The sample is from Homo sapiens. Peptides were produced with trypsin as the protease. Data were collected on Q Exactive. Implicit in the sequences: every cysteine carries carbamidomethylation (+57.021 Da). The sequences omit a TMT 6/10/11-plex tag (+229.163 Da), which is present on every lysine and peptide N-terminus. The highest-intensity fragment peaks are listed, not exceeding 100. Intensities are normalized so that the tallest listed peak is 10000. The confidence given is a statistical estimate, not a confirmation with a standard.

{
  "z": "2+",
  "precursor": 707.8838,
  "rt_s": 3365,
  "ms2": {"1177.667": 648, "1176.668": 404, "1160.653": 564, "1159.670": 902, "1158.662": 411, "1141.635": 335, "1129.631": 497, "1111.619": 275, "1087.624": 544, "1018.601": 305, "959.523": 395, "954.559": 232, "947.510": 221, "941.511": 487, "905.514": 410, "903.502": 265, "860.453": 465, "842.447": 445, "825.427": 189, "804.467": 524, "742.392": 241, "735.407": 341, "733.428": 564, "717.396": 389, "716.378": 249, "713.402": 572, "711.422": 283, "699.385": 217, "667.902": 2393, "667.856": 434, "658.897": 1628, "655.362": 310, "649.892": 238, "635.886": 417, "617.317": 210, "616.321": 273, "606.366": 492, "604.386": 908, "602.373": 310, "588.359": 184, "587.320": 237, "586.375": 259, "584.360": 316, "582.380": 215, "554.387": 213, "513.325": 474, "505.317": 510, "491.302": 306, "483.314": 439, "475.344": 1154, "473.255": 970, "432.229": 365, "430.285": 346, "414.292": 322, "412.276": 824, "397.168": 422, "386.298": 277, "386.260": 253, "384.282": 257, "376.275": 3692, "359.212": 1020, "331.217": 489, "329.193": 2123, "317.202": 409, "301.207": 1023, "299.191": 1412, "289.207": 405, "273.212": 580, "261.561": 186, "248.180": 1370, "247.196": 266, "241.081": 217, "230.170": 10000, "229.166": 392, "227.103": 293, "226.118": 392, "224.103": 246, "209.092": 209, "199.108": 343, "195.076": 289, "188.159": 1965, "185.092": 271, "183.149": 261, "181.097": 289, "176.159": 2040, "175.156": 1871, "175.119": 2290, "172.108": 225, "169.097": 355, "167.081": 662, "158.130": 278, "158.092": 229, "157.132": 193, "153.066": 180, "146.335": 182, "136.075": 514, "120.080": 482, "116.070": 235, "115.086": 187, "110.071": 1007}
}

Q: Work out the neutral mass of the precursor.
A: Neutral mass = 2 × (m/z − 1.00728) = 1413.753 Da.

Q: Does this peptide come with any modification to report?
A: Yes. On the peptide: phosphorylation on S1.

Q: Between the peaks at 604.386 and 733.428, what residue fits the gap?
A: The observed gap, 129.042, agrees with the residue mass of glutamate (E), 129.043.

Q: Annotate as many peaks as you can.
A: 376.275 is y1, 475.344 is y2, 604.386 is y3, 733.428 is y4, 804.467 is y5, 905.514 is y6, 1018.601 is y7, 397.168 is b1, 586.375 is y3-H2O, 412.276 is b2-H3PO4, 513.325 is b3-H3PO4, 584.360 is b4-H3PO4, 713.402 is b5-H3PO4, 842.447 is b6-H3PO4, 941.511 is b7-H3PO4, 658.897 is prec-H3PO4++, 230.170 is cleaved tag

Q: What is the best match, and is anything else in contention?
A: S(ph)LTAEEVK (firm)

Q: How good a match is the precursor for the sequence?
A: +0.6 ppm, based on a calculated m/z of 707.8834.

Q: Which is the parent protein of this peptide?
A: ATPase family AAA domain-containing protein 2 (ATAD2, Q6PL18), residues 969 to 976.

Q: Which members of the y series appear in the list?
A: y1, y2, y3, y4, y5, y6 and y7.